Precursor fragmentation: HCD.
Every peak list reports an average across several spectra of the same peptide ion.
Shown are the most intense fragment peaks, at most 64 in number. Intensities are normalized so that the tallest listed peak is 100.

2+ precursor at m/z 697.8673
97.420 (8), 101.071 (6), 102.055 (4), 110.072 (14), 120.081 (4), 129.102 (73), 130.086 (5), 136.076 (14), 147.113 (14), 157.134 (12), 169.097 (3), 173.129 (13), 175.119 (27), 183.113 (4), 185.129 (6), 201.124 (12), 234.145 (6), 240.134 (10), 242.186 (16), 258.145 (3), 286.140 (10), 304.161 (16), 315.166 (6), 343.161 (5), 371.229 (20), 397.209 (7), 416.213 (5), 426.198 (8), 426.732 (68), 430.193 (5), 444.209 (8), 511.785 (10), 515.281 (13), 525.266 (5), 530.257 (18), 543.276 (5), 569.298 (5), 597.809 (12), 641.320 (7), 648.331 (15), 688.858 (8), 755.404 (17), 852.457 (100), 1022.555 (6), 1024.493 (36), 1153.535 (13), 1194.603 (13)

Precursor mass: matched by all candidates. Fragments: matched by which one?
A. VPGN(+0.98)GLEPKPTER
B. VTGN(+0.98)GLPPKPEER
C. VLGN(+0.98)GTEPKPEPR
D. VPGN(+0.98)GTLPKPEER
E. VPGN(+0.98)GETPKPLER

It is B, VTGN(+0.98)GLPPKPEER.

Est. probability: 99%
Ions assigned: 175.119: y1; 304.161: y2; 530.257: y4; 755.404: y6; 852.457: y7; 426.732: y7²⁺; 1022.555: y9; 511.785: y9²⁺; 569.298: y10²⁺; 1194.603: y11; 597.809: y11²⁺; 648.331: y12²⁺; 201.124: b2; 258.145: b3; 430.193: b5; 543.276: b6; 641.320: y5-NH3; 183.113: b2-H2O; 240.134: b3-H2O; 525.266: b6-H2O; 173.129: a2; 515.281: a6; 688.858: precursor-H2O²⁺; 286.140: internal N(+0.98)GL; 343.161: internal GN(+0.98)GL; 102.055: immonium E